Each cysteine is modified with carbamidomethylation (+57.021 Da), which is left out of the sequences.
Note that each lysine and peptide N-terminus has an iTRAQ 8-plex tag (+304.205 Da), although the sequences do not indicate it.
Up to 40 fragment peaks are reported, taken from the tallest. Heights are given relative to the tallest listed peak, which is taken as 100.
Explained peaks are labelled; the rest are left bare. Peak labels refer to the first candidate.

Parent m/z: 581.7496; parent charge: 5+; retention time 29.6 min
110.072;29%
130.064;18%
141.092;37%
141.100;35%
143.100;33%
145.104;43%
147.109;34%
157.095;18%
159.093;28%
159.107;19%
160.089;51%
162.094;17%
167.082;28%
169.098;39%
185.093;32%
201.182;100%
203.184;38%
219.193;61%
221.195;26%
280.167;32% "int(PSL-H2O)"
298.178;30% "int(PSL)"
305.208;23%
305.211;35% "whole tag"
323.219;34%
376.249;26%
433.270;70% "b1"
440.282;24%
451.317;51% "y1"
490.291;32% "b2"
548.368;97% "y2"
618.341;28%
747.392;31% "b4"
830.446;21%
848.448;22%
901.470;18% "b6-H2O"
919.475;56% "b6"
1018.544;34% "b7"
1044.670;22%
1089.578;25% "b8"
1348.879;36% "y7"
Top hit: QGQETAVAPSLVAPALSKPK
P(correct): 99%
Elemental formula: C109[13C]21H222N33[15N]3O37
Theoretical neutral mass: 2903.7212 Da
Share of listed intensity explained: 38%
Bond coverage: 9 of 19
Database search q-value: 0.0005
Source protein: Microtubule-associated protein RP/EB family member 1 (Mapre1, Q61166)
Neutral mass: 2903.712 Da

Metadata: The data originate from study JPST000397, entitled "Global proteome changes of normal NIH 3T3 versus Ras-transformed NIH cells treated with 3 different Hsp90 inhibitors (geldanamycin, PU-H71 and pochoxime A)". The sample analysed here came from Mus musculus. Experimental condition: material: cultured fibroblast cells; time: 24 h treatment; medium: DMEM with 10% fetal bovine serum; mixed in run: normal NIH-3T3 and Ras-transformed NIH-3T3 cells treated with vehicle (DMSO), geldanamycin, PU-H71 or pochoxime A. The proteins were cleaved with trypsin. Instrument for these spectra: TripleTOF 5600.